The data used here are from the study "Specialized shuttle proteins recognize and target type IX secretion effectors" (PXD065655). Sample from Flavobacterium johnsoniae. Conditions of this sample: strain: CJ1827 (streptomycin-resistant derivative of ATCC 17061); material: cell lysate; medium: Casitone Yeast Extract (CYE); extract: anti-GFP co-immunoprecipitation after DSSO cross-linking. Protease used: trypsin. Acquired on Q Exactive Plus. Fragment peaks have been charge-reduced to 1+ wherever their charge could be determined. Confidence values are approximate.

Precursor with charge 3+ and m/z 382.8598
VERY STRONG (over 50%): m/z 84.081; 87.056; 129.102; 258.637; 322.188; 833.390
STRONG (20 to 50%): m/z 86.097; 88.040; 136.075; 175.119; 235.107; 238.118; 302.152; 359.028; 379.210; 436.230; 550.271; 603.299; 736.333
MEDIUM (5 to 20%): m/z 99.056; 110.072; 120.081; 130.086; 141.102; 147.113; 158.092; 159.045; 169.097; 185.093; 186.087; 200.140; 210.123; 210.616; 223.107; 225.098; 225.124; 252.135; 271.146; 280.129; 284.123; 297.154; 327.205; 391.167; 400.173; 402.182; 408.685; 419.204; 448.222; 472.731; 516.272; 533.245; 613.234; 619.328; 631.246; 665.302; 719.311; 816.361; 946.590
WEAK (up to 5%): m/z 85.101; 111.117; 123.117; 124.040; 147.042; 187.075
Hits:
  NAKPADNNFR	firm, 99%
Calculated mass: 1145.5578 Da
Precursor error: -0.2 ppm
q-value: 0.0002
Protein: Thrombospondin type 3 repeat-containing protein (SAMN05444388_10561, A0A1M5NM96)
Position in protein: 269-278
Observed mass: 1145.558 Da
Residues the ladder does not order: N1-A2
Peak identities:
m/z 84.08: immonium K-NH3
m/z 87.06: a1
m/z 88.04: immonium D
m/z 120.08: immonium F
m/z 158.09: a2
m/z 175.12: y1
m/z 186.09: b2
m/z 284.12: int(PAD)
m/z 297.15: b3-NH3
m/z 322.19: y2
m/z 408.69: y7-NH3^2+
m/z 419.20: y3-NH3
m/z 436.23: y3
m/z 472.73: y8-NH3^2+
m/z 533.25: y4-NH3
m/z 550.27: y4
m/z 665.30: y5
m/z 719.31: y6-NH3
m/z 736.33: y6
m/z 816.36: y7-NH3
m/z 833.39: y7